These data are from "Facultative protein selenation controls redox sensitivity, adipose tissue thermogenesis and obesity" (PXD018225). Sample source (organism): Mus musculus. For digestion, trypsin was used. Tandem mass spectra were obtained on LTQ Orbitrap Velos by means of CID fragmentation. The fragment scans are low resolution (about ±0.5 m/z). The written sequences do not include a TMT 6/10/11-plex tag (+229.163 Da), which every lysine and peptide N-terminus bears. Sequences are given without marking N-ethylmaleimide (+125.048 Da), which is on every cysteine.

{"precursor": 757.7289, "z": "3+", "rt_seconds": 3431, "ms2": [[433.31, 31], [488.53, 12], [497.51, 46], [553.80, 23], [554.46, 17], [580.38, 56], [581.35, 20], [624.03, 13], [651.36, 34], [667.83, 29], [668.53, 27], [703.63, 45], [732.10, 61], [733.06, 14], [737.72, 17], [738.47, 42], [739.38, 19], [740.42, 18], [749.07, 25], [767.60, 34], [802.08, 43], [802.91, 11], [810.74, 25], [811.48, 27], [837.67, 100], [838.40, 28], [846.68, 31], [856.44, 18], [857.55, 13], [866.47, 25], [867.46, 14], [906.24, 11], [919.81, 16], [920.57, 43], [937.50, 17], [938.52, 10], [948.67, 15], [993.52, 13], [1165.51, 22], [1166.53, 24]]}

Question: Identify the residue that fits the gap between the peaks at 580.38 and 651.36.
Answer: Peak-to-peak difference 70.98; matches alanine (A), residue mass 71.04.

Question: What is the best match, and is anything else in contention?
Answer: QFSYTHICAGASAFGK, 0.99

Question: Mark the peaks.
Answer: 433.31 [y2+], 580.38 [y3+], 651.36 [y4+], 738.47 [y5+], 866.47 [y7+], 937.50 [y8+], 1165.51 [y9+], 856.44 [b5+], 993.52 [b6+], 497.51 [b6++], 553.80 [b7++], 667.83 [b8++], 703.63 [b9++], 732.10 [b10++], 767.60 [b11++], 810.74 [b12++], 846.68 [b13++], 919.81 [b14++], 838.40 [b5-H2O+], 802.08 [b12-H2O++], 948.67 [b15++ or y15-H2O++], 581.35 [y3+ iso1], 739.38 [y5+ iso1], 867.46 [y7+ iso1], 938.52 [y8+ iso1]